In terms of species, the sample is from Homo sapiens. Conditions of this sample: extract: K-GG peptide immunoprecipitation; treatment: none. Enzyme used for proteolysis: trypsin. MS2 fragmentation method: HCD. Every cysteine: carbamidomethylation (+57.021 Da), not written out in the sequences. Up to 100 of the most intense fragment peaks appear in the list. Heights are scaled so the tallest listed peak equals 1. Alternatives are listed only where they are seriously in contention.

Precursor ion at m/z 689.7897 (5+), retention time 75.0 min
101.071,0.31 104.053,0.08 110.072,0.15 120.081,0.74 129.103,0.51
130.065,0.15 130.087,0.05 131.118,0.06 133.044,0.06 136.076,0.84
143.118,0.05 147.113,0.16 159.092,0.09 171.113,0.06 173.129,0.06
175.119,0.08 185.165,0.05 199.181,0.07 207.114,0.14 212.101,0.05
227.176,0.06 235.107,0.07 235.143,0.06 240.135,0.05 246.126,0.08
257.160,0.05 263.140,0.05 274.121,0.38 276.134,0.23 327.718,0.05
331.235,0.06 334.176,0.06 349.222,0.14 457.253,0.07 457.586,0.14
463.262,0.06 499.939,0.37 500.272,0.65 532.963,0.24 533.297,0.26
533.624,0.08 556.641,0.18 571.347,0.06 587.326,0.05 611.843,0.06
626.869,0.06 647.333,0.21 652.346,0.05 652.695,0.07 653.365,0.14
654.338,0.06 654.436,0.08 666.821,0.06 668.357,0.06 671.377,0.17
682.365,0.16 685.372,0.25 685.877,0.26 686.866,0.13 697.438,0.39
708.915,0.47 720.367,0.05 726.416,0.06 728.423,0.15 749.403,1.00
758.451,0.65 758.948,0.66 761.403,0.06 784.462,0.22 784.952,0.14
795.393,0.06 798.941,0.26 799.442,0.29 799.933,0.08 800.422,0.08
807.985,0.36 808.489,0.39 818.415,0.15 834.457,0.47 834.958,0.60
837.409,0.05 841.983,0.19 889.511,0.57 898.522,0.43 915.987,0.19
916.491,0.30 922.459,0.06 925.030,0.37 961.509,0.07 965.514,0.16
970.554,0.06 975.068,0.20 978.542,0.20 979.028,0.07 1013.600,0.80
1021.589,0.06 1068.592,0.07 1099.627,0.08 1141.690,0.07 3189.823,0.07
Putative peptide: SKFFHPKPVPGFQVAYVVFQKPSGVSAALALK
Estimated probability: 90%
Runners-up: none found
Molecular formula: C167H254N40O39 | Bonds covered: 14 of 31 | From protein: Ribosomal RNA-processing protein 7 homolog A (RRP7A, Q9Y3A4) | Protein positions: 105-136 | Neutral mass: 3443.912 Da
Peak annotations: 147.113 y1 | 331.235 y3 | 1013.600 y11 | 1141.690 y12 | 571.347 y12(2+) | 708.915 y14(2+) | 758.451 y15(2+) | 807.985 y16(2+) | 889.511 y17(2+) | 925.030 y18(2+) | 647.333 b5 | 1068.592 b9 | 611.843 b11(2+) | 685.372 b12(2+) | 457.253 b12(3+) | 749.403 b13(2+) | 499.939 b13(3+) | 798.941 b14(2+) | 532.963 b14(3+) | 834.457 b15(2+) | 556.641 b15(3+) | 915.987 b16(2+) | 965.514 b17(2+) | 129.103 y1-H2O | 130.087 y1-NH3 | 626.869 y13-NH3(2+) | 143.118 internal-VA-CO | 171.113 internal-VA | 207.114 internal-AY-CO | 235.107 internal-AY | 235.143 internal-YV-CO | 257.160 internal-QK | 263.140 internal-YV | 276.134 internal-FQ | 334.176 internal-VAY | 101.071 immonium Q | 110.072 immonium H | 120.081 immonium F | 136.076 immonium Y | 500.272 b13(3+) M+1 | 533.297 b14(3+) M+1 | 685.877 b12(2+) M+1 | 758.948 y15(2+) M+1 | 799.442 b14(2+) M+1 | 808.489 y16(2+) M+1 | 834.958 b15(2+) M+1 | 916.491 b16(2+) M+1